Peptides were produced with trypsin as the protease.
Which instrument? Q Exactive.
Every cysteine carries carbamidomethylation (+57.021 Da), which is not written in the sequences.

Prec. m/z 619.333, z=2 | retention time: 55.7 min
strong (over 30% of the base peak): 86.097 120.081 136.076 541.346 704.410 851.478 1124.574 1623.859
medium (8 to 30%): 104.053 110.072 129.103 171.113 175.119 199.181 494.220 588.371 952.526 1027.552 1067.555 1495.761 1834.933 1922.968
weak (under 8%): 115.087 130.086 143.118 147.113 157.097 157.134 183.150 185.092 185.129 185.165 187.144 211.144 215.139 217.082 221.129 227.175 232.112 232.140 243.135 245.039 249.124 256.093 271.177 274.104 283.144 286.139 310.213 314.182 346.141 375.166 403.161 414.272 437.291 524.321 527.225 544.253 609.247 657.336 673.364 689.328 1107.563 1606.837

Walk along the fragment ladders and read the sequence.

Neutral mass 1236.651 Da (precursor m/z 619.333, 2+).

y series, reading in from the C-terminus, initial value water plus a proton (19.018):
y1 175.119: +156.101 = R
y2 232.140: +57.021 = G
y ion 541.346: +309.206 = an open gap
y ion 704.410: +163.064 = Y
y ion 851.478: +147.068 = F
y ion 952.526: +101.048 = T
y ion 1067.555: +115.029 = D
y ion 1124.574: +57.019 = G
Gap between the last y ion and the whole peptide (MH+): 113.08 = L/I

b series, read from the N-terminus, beginning at a proton (1.007):
b2 171.113: +170.106 = a gap that may be A + V, or G + L/I (this step gives no order)
b3 286.139: +115.026 = D

The steps fix LGDTFY[309.206]GR, where a mass stands for residues that they leave open. Each L may be isoleucine.

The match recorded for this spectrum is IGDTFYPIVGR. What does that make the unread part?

PIV accounts for the 309.206 gap (calc. 309.205).
Total: 1236.650 Da calculated, 1236.651 Da from the precursor.

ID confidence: high
Peak labels:
- y1, 175.119
- y2, 232.140
- y5, 541.346
- y5²⁺, 271.177
- y6, 704.410
- y7, 851.478
- y8, 952.526
- y9, 1067.555
- y10, 1124.574
- b2, 171.113
- b3, 286.139
- y3-NH3, 314.182
- y5-NH3, 524.321
- a2, 143.118
- internal VG-CO, 129.103
- internal VG, 157.097
- internal PI-CO, 183.150
- internal PI, 211.144
- internal DT, 217.082
- internal TF-CO, 221.129
- internal TF, 249.124
- internal GDT-H2O, 256.093
- internal GDT, 274.104
- internal PIV, 310.213
- imm. L/I, 86.097
- imm. F, 120.081
- imm. Y, 136.076